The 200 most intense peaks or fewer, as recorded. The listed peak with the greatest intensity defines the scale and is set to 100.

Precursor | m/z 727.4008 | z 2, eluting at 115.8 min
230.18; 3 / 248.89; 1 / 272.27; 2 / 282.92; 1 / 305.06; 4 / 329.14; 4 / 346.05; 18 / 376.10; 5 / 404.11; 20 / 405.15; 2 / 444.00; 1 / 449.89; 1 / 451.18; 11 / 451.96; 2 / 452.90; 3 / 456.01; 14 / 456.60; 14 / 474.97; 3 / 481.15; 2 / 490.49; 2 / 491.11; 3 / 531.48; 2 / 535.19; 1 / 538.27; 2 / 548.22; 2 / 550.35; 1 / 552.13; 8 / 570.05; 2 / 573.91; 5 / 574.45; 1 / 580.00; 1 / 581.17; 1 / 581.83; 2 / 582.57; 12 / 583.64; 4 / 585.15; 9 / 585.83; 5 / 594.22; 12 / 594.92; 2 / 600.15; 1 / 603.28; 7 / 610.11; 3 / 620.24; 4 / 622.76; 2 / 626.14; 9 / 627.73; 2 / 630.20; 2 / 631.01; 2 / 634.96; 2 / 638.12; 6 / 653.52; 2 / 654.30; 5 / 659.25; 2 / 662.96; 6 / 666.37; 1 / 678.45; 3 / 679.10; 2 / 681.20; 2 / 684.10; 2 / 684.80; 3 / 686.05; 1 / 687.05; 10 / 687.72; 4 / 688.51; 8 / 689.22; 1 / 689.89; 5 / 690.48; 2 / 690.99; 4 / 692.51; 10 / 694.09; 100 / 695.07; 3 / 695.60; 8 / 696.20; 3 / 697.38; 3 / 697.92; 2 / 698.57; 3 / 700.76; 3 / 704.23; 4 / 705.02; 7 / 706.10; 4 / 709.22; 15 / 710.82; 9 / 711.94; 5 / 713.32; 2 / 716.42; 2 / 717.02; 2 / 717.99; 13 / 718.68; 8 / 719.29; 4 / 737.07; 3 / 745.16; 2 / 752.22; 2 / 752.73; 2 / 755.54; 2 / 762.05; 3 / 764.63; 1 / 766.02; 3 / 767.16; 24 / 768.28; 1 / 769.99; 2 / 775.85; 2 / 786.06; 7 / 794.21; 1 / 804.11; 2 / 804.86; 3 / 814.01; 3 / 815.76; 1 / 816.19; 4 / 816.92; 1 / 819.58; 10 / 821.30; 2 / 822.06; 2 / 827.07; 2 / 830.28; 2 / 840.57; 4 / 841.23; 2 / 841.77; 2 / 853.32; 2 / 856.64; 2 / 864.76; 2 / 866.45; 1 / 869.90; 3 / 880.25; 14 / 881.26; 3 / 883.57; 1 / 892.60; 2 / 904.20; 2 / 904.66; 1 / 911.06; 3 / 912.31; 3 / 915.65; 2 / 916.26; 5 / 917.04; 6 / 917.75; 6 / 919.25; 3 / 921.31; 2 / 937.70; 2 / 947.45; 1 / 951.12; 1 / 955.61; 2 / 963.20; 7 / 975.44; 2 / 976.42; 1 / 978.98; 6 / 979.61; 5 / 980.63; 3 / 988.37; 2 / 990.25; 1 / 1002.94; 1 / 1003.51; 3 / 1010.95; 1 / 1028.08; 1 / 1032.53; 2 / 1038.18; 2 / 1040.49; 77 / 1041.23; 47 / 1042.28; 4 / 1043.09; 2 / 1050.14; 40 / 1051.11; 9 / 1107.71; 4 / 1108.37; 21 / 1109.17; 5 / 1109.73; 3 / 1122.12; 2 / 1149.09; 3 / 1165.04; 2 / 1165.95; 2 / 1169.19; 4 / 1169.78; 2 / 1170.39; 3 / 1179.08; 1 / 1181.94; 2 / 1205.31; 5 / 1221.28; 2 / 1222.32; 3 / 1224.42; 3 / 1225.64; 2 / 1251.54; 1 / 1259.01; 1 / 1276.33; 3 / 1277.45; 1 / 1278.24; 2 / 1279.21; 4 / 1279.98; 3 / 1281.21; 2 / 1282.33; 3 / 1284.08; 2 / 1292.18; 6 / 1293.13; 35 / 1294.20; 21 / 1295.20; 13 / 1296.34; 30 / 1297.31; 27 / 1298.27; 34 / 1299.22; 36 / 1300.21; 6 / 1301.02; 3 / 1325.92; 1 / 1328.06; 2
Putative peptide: [TMTpro]-VSFEIVEGNR
Match confidence: 99%
Other possibilities: -
Mods: a TMTpro tag on the N-terminus | Elemental formula: C58[13C]7H105N15[15N]2O20 | Share of listed intensity explained: 18% | Backbone bonds with an ion: 7 of 9 | Order not fixed by the main ion series: G8-R10
What each peak is:
346.05 y3
376.10 a1
404.11 b1
405.15 b1 iso1
474.97 y4
491.11 b2
610.11 a3
620.24 b3-H2O
638.12 b3
687.05 y6
717.99 prec-H2O++
767.16 b4
768.28 b4 iso1
816.19 y7
880.25 b5
881.26 b5 iso1
963.20 y8
1050.14 y9
1051.11 y9 iso1
1108.37 b7
1109.17 b7 iso1

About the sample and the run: Species of origin: Bacillus phage SPO1. The study asks which proteins in Bacillus phage SPO1-infected cell lysate bind the bacterial immune signal 3′3′-cGAMP, as part of discovering the anti-CBASS protein Acb4. Lysates were incubated with buffer, 3′3′-cGAMP or 3′3′-cGG, heated across a temperature gradient, and the soluble proteins were compared by TMT-multiplexed proteome integral solubility alteration (PISA) proteomics. Recorded for this sample: material: phage-infected cell lysate; extract: soluble protein after heat treatment (PISA); multiplexed conditions: buffer control, 3′3′-cGAMP 200 µM, 3′3′-cGG 200 µM; heat gradient 48–58 °C. The protease used was trypsin. Note that the data were acquired on Orbitrap Eclipse with CID fragmentation. Fragment m/z values are accurate only to about 0.5.